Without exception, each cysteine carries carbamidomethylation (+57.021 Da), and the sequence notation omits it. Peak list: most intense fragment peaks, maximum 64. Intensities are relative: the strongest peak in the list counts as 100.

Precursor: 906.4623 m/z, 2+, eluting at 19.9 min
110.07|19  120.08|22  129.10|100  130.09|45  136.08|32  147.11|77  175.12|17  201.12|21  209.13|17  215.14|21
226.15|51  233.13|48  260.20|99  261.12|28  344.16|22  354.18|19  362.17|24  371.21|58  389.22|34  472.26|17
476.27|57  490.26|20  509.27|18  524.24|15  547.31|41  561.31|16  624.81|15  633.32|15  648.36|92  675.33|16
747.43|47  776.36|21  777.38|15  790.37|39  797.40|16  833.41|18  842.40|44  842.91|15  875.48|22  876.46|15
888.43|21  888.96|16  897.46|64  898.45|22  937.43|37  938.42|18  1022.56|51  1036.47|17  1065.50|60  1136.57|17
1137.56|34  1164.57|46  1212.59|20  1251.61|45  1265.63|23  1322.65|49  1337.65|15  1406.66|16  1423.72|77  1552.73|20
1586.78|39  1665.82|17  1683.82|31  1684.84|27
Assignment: KPYTANDFQVTASELK (0.99)
Modified residues: none | Molecular formula: C81H126N20O27 | Calculated monoisotopic mass: 1810.9101 Da | Precursor error: -0.0 ppm | Explained intensity: 84% | Observed mass: 1810.910 Da | Stretches of unproven order: S13-E14
Peaks accounted for:
y1-H2O 129.10
y2 260.20
y6 648.36
y1 147.11
y13 1423.72
precursor-H2O^2 897.46
b9 1065.50
b3-H2O 371.21
y4 476.27
b2 226.15
y9 1022.56
y12 1322.65
internal-PY-CO 233.13
y7 747.43
b10 1164.57
y1-NH3 130.09
y11 1251.61
y15^2 842.40
y5 547.31
b7 790.37
y14 1586.78
b8 937.43
b3 389.22
y10 1137.56
imm. Y 136.08
y15 1683.82
internal-PY 261.12
internal-PYT 362.17
b11 1265.63
imm. F 120.08
internal-PYT-H2O 344.16
y8 875.48
internal-VT 201.12
b4 490.26
b14 1552.73
b15^2 833.41
b15 1665.82
b2-NH3 209.13
b4-H2O 472.26
a10 1136.57
b6 675.33
b13-NH3 1406.66
b5 561.31
b9-H2O^2 524.24
b11^2 633.32

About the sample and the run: Organism of origin: Vibrio cholerae O1 biovar El Tor str. N16961. Recorded for this sample: strain: N16961; material: membrane fraction; fraction: gel band 10. Digestion enzyme: trypsin. The mass spectrometer was Orbitrap Fusion Lumos.